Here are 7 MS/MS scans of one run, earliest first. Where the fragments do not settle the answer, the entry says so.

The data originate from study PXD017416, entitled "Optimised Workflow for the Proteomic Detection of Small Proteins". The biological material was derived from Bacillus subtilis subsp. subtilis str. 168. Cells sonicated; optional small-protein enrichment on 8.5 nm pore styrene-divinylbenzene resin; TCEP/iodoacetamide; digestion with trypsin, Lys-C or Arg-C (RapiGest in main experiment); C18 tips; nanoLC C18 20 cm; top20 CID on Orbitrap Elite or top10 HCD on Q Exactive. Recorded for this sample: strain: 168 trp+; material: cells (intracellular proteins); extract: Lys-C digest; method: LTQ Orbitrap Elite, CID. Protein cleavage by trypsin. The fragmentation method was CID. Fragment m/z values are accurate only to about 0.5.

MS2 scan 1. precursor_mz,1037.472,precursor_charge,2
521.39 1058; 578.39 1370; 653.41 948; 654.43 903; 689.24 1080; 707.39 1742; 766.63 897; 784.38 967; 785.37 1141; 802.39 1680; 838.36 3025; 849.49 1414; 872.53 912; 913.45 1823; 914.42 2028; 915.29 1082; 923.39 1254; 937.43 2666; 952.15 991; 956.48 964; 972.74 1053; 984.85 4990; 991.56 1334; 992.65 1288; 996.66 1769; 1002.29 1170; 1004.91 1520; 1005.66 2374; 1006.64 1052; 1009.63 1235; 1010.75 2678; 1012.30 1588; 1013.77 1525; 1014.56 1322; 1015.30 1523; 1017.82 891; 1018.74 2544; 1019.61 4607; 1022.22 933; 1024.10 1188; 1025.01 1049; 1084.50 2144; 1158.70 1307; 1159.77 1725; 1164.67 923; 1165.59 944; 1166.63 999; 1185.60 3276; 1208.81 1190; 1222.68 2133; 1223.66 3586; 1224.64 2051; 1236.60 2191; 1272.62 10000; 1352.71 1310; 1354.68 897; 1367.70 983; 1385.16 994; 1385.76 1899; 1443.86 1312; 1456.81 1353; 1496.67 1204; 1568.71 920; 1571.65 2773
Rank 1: NSSTIDALSTM[Oxidation]VMEGSM[Carbamidomethyl]VK - less likely
Annotated peaks: y4 521.39, y5 578.39, b7 689.24, y6 707.39, b8-H2O 784.38, b8-NH3 785.37, b8 802.39, y7 838.36, y8 937.43, y9 1084.50, y10 1185.60, b12 1236.60, y11 1272.62, b13 or y12-H2O 1367.70, y12 1385.76, y13 1456.81, b14 1496.67, y14 1571.65

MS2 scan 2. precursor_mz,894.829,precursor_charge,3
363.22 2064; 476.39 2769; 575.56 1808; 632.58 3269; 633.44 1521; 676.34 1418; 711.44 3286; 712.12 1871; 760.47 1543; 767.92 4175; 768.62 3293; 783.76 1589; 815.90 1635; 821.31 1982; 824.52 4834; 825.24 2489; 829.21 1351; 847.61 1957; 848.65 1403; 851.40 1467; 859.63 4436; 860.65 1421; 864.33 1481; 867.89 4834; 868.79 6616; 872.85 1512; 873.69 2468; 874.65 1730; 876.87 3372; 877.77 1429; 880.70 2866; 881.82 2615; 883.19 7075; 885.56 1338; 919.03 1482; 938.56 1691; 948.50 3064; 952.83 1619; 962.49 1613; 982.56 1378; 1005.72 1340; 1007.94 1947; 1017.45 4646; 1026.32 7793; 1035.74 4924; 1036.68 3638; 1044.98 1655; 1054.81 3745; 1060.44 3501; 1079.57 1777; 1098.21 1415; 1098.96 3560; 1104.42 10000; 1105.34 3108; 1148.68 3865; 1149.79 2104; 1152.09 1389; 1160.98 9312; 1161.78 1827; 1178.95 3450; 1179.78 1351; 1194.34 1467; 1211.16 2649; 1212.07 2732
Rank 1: SNEVPRVLN[Deamidated]GLGIAIISTSQGVLTDK - about even / SN[Deamidated]EVPRVLNGLGIAIISTSQGVLTDK - less likely
Annotated peaks for the first candidate: y3 363.22, y4 476.39, y5 575.56, y6 632.58, y6 iso1 633.44, b13²⁺ 676.34, b14²⁺ 711.44, y7 760.47, b15²⁺ 767.92, b16²⁺ 824.52, y8 847.61, b17²⁺ 867.89, y9 948.50, b19²⁺ 962.49, b20²⁺ 1026.32, y10 1035.74, y10 iso1 1036.68, b21²⁺ 1054.81, b22²⁺ 1104.42, y11 1148.68, y11 iso1 1149.79, b23²⁺ 1160.98, b24²⁺ 1211.16

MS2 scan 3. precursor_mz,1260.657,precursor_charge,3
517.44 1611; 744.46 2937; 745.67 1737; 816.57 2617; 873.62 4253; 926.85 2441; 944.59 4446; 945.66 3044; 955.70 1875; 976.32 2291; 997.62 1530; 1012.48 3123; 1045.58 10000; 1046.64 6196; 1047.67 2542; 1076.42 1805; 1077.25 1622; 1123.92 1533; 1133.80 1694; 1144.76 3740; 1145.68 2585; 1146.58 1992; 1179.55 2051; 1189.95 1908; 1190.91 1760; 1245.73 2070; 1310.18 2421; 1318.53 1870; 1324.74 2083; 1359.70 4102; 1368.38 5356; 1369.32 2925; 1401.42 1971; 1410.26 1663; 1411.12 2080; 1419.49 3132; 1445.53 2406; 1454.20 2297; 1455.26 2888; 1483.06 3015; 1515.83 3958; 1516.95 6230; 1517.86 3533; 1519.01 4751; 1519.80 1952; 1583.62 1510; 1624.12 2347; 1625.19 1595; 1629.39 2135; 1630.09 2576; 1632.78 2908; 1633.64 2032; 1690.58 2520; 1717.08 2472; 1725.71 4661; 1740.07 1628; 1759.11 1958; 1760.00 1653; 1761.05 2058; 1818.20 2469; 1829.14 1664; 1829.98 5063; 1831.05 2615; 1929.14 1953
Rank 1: LNGGAM[Oxidation]R[Deamidated]VPTPNVSLVDLVAELN[Deamidated]QEVTAEEVNAALK - less likely / LN[Deamidated]GGAM[Oxidation]RVPTPNVSLVDLVAELN[Deamidated]QEVTAEEVNAALK - less likely / LN[Deamidated]GGAM[Oxidation]RVPTPN[Deamidated]VSLVDLVAELNQEVTAEEVNAALK - less likely / LNGGAM[Oxidation]R[Deamidated]VPTPNVSLVDLVAELNQ[Deamidated]EVTAEEVNAALK - less likely
Annotated peaks for the first candidate: y7 744.46, b8 816.57, y8 873.62, b18²⁺ 926.85, y9 944.59, y9 iso1 945.66, b19²⁺ 976.32, b10-NH3 997.62, y10 1045.58, y10 iso1 1046.64, b21²⁺ 1076.42, y11 1144.76, y11 iso1 1145.68, b13 1324.74, b26²⁺ 1368.38, b28-H2O²⁺ 1445.53, b28²⁺ 1454.20, y28²⁺ 1483.06, y14 1516.95, y14 iso1 1517.86, b29²⁺ 1519.01, b30²⁺ 1583.62, b16 or b31-H2O²⁺ 1624.12, y15 1630.09, b31²⁺ 1632.78, b33²⁺ 1725.71, y16 1759.11, y16 iso1 1760.00, b34²⁺ 1761.05, y17 1829.98, y17 iso1 1831.05, y18 1929.14

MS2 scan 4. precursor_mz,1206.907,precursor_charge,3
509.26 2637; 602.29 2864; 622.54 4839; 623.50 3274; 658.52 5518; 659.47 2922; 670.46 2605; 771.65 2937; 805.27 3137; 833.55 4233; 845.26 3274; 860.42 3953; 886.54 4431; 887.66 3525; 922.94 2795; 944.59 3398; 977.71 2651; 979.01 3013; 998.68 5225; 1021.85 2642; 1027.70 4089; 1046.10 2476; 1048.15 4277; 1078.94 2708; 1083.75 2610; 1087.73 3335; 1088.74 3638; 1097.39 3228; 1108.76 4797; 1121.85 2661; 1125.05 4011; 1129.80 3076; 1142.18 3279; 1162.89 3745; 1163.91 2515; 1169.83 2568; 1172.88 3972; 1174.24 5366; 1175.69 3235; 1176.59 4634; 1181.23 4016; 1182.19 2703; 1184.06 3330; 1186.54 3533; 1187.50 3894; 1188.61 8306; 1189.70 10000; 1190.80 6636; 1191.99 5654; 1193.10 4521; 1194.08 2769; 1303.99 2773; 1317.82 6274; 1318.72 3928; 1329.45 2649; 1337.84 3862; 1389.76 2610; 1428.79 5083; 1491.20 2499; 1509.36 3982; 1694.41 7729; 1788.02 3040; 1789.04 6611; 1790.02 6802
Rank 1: no reliable match

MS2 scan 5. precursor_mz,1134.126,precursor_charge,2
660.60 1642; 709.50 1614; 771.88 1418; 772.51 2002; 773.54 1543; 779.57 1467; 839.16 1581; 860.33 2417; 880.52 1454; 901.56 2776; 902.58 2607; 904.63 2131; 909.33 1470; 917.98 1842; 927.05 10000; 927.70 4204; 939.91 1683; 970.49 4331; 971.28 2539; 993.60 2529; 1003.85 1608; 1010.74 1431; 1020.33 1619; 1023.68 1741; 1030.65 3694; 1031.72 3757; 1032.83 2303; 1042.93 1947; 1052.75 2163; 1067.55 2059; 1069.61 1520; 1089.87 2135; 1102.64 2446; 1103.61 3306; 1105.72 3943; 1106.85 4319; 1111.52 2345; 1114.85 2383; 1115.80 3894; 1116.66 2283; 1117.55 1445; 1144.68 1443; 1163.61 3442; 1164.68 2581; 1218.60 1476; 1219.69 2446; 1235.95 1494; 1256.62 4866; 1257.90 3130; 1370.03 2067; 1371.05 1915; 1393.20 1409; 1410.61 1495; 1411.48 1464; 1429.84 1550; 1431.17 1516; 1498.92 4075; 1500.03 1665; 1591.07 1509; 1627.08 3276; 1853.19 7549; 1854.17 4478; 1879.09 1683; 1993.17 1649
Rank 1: ITLSPEGAQLLLEEIQ[Deamidated]AALKE - highly likely
Mods: deamidation on Q16
Annotated peaks: y6 660.60, b9-NH3 880.52, y17²⁺ 927.05, y18²⁺ 970.49, b10-NH3 993.60, b10 1010.74, y9 1031.72, y9 iso1 1032.83, b11-H2O 1105.72, y10 1144.68, y11 1257.90, y13 1498.92, y13 iso1 1500.03, b15-NH3 1591.07, y15 1627.08, y17 1853.19, y17 iso1 1854.17, b18 1879.09

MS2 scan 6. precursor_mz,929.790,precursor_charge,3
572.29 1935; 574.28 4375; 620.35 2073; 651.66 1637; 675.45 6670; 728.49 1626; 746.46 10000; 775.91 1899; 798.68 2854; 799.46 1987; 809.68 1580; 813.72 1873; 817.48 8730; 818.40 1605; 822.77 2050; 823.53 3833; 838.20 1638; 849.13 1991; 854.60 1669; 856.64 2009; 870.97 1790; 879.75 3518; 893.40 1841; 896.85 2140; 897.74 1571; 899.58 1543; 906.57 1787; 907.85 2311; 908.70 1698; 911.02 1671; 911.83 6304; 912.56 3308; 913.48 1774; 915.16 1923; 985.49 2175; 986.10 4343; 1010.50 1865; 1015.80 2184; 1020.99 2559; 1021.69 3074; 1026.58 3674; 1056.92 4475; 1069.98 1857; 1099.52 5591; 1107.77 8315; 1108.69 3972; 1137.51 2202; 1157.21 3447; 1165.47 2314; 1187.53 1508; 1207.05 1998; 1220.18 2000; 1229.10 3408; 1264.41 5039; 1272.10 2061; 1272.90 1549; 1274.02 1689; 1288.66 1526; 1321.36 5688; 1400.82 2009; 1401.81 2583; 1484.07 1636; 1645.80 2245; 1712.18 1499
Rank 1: EEVVDPEDIDM[Oxidation]LQ[Deamidated]DLVLAATNEALK - highly likely / EEVVDPEDIDM[Oxidation]LQDLVLAATNEALK picked at isotope +1 - less likely
Mods: oxidation on M11 and deamidation on Q13
Annotated peaks for the first candidate: b5 572.29, y5 574.28, y6 675.45, y7-H2O 728.49, y7 746.46, y8 817.48, y8 iso1 818.40, b14²⁺ 823.53, b15-H2O²⁺ 870.97, b15²⁺ 879.75, y9-H2O 912.56, b17²⁺ 986.10, b18²⁺ 1021.69, b9 1026.58, b19²⁺ 1056.92, b20²⁺ 1107.77, b22-H2O²⁺ 1220.18, b22²⁺ 1229.10, b11 1288.66, b24²⁺ 1321.36, b12 1401.81, b14 1645.80

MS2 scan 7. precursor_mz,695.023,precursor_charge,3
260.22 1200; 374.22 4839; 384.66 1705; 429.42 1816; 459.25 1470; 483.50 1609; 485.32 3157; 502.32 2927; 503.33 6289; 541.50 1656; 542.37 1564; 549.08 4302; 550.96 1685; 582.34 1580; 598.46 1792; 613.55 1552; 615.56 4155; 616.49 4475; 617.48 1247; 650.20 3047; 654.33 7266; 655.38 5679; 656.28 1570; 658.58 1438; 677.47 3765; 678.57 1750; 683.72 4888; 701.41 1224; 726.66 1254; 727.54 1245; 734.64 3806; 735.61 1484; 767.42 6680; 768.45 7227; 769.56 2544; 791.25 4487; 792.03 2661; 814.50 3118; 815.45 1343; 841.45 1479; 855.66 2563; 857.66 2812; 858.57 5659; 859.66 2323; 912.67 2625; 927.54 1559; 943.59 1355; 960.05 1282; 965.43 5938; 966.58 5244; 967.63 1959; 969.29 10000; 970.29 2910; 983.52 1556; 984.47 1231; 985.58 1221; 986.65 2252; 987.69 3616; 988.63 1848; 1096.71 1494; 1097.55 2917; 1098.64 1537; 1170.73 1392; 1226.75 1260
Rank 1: [Formyl]-EGAEQIISEIQNQLQNLK - less likely
Annotated peaks: y2 260.22, y3 374.22, y4 502.32, y5-NH3 598.46, y5 615.56, b14²⁺ 791.25, b15²⁺ 855.66, y7 857.66, b16²⁺ 912.67, b17-H2O²⁺ 960.05, b17²⁺ 969.29, b11 1226.75